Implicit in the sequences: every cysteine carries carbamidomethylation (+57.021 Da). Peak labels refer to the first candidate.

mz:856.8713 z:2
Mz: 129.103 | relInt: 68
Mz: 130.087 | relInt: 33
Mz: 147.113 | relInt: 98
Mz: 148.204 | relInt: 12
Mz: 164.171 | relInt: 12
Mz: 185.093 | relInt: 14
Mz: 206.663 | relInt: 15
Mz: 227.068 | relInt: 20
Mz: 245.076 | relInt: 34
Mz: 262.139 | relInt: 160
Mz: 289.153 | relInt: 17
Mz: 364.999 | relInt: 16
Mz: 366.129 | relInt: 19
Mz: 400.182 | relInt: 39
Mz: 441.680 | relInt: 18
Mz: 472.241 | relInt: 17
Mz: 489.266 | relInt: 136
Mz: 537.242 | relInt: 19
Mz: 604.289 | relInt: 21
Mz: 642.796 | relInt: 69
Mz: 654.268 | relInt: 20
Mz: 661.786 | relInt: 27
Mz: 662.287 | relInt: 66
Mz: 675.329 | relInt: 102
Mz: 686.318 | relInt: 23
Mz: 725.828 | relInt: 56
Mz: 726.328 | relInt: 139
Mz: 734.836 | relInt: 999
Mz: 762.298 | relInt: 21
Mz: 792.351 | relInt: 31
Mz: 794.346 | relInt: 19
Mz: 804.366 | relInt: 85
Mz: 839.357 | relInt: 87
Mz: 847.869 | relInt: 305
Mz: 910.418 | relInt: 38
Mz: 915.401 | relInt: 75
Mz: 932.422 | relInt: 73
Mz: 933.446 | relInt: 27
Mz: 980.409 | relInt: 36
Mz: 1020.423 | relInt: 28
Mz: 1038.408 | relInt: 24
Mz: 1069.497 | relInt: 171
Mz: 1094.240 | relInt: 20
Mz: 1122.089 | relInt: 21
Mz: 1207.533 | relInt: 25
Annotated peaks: 129.10 [y(1)-18] | 130.09 [y(1)-17] | 147.11 [y(1)] | 185.09 [internal PS] | 227.07 [b(2)-18] | 245.08 [b(2)] | 262.14 [y(2)] | 400.18 [internal PSSQ] | 472.24 [y(4)-17] | 489.27 [y(4)] | 537.24 [internal PSSQH] | 604.29 [y(5)] | 642.80 [y(11)^2] | 675.33 [y(6)] | 686.32 [y(12)^2] | 725.83 [y(13)-18^2] | 726.33 [y(13)-17^2] | 734.84 [y(13)^2] | 792.35 [y(14)^2] | 804.37 [y(7)] | 847.87 [parent-18^2] | 915.40 [y(8)-17] | 932.42 [y(8)] | 1038.41 [b(9)] | 1069.50 [y(9)]
Top hit: EDPSSQHQEAN(deam)NLDK
Assignment confidence: firm
Molecular formula: C68H105N21O31
Theoretical neutral mass: 1711.7285 Da
Mass error: -0.3 ppm
Share of listed intensity explained: 84%
Bonds covered: 12 of 14
Observed mass: 1711.728 Da
Order not shown by the fragments: S5-Q6, N12-L13

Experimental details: The sample was sourced from Homo sapiens. Enzyme: trypsin. How were the ions fragmented? By HCD.